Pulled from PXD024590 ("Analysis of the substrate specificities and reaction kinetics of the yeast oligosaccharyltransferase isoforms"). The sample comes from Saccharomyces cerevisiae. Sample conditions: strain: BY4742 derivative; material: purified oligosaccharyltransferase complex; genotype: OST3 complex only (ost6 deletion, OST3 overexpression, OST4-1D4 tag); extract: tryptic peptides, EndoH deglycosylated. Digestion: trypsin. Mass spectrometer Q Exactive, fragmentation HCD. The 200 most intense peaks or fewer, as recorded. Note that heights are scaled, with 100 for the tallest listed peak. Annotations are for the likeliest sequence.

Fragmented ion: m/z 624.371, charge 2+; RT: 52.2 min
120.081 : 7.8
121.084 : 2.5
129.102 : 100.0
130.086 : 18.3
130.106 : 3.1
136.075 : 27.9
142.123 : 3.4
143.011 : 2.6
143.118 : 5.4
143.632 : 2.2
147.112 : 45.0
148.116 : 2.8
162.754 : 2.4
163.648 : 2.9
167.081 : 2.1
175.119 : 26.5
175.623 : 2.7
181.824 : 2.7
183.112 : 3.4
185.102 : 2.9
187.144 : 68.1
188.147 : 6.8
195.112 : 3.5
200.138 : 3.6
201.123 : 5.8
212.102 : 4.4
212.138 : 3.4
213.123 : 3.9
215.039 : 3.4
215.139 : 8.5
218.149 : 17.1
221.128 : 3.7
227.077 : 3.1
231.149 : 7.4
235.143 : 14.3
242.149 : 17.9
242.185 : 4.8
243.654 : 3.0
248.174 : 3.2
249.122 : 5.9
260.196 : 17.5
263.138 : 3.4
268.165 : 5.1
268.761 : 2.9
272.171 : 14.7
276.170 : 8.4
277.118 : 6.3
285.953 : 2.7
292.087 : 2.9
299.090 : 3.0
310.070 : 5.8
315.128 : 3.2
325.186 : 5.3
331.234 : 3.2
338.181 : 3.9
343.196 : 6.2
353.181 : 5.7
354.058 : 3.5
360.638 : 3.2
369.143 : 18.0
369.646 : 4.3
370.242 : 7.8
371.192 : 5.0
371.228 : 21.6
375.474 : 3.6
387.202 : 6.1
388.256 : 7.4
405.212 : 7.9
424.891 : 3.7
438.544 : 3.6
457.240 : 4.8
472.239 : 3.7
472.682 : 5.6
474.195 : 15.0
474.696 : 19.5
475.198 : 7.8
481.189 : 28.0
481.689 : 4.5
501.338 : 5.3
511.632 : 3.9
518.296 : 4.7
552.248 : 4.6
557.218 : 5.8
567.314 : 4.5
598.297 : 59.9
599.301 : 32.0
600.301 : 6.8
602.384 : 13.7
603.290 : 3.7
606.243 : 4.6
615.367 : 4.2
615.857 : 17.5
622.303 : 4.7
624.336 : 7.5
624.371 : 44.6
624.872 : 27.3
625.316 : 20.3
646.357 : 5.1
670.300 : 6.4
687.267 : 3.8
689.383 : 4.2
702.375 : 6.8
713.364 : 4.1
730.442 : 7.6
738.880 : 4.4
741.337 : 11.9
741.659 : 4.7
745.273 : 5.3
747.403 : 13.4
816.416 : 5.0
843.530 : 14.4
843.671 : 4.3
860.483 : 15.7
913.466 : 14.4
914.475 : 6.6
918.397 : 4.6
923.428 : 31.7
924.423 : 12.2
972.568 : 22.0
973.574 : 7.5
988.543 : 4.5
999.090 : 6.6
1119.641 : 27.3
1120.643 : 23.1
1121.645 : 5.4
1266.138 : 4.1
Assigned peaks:
y1 +K	147.112
y2 +I	260.196
y3 +Q	388.256
y4 +I	501.338
y5 +T	602.384
y6 +Q	730.442
y7 +L	843.530
y8 +E	972.568
y9 +F	1119.641
b2 +KF	276.170
b3 +E	405.212
b4 +L	518.296
b5 +Q	646.357
b6 +T	747.403
b7 +I	860.483
b8 +Q	988.543
y1-18	129.102
y1-17	130.086
y2-18	242.185
y3-18	370.242
y3-17	371.228
b3-18	387.202
a2	248.174
prec-18^2	615.367
prec-17^2	615.857
prec^2	624.371
internal-LQT-18	325.186
internal-LQT	343.196
internal-ELQ-18	353.181
internal-ELQ	371.192
internal-ELQT	472.239
F immonium	120.081
y1-18 M+1	130.106
y1 M+1	148.116
prec^2 M+1	624.872
y8 M+1	973.574
y9 M+1	1120.643
y9 M+2	1121.645
Assignment: KFELQTIQIK
Estimated confidence: 99%
Mods: none; Elemental formula: C58H98N14O16; Monoisotopic mass: 1246.7285 Da; Bond coverage: 9 of 9; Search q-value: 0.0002; From protein: Lysophosphatidic acid:oleoyl-CoA acyltransferase 1 (LOA1, Q06508); Measured neutral mass: 1246.727 Da